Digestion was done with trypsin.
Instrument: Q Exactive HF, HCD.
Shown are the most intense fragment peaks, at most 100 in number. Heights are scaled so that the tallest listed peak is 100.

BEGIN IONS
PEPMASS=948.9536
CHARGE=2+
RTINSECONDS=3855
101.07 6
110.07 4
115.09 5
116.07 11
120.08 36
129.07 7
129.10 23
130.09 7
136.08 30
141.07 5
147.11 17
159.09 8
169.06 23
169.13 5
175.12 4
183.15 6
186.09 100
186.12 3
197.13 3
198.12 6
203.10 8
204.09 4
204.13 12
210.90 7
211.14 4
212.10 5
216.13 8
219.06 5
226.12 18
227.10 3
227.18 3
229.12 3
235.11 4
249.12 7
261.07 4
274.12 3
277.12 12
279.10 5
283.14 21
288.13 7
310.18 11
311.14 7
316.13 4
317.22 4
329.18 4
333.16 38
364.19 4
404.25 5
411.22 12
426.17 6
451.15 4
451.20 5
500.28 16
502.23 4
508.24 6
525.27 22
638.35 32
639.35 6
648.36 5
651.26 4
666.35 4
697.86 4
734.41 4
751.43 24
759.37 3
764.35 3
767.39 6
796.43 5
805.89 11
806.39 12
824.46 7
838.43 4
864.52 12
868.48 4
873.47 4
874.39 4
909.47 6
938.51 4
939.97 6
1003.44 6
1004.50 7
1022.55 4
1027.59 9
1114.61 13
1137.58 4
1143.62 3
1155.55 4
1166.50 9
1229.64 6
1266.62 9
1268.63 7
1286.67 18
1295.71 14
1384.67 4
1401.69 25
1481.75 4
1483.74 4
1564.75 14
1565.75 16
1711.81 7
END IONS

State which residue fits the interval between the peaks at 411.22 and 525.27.
The difference is 114.05, which corresponds to asparagine (N), residue mass 114.04.

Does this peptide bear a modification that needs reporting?
Modifications to report: none.

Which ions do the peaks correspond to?
* 101.07 = Imm-Q
* 120.08 = Imm-F
* 129.10 = y1-H2O
* 130.09 = y1-NH3
* 136.08 = Imm-Y
* 147.11 = y1
* 169.06 = b2-NH3
* 186.09 = b2
* 227.18 = int II
* 279.10 = int YD
* 283.14 = int FY-CO
* 310.18 = y2
* 311.14 = int FY
* 316.13 = b3-NH3
* 329.18 = int LNT
* 333.16 = b3
* 364.19 = int SYI
* 411.22 = y3
* 426.17 = int FYD
* 451.15 = int YDGD
* 508.24 = y4-NH3
* 525.27 = y4
* 638.35 = y5
* 734.41 = y6-NH3
* 751.43 = y6
* 864.52 = y7
* 1027.59 = y8
* 1114.61 = y9
* 1229.64 = y10
* 1286.67 = y11
* 1384.67 = y12-NH3
* 1401.69 = y12
* 1564.75 = y13
* 1565.75 = y13 13C
* 1711.81 = y14

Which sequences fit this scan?
GQFYDGDSYIILNTYK
Assignment confidence: 99%
Runners-up: n/a

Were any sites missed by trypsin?
No, none.

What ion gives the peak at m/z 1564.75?
The peak at m/z 1564.75 is y13: the last 13 residues (YDGDSYIILNTYK), charge 1+.